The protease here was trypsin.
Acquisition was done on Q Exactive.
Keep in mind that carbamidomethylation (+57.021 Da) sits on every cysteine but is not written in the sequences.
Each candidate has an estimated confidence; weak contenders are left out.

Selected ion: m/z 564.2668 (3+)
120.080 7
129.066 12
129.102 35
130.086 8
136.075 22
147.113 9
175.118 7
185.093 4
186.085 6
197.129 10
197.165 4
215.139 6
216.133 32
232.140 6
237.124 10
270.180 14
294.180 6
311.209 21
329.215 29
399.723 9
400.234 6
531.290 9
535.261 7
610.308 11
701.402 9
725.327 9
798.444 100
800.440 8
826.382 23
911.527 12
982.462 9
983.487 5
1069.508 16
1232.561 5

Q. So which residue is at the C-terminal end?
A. That is lysine (K).

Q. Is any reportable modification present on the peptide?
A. No reportable modification.

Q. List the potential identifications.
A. AGQTTYSGVTDCFRK (prob. 99%)

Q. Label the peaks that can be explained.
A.
129.102,y1-H2O
826.382,y6
136.075,imm Y
1069.508,y9
129.066,b2
610.308,y4
725.327,y5
147.113,y1
982.462,y8
130.086,y1-NH3
120.080,imm F
535.261,y9++
1232.561,y10

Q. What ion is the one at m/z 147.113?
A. Ion y1 is the peak at m/z 147.113: the last residue (K), charge 1+.

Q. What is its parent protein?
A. Electrogenic aspartate/glutamate antiporter SLC25A13, mitochondrial (Slc25a13, F1LZW6), residues 555 to 569.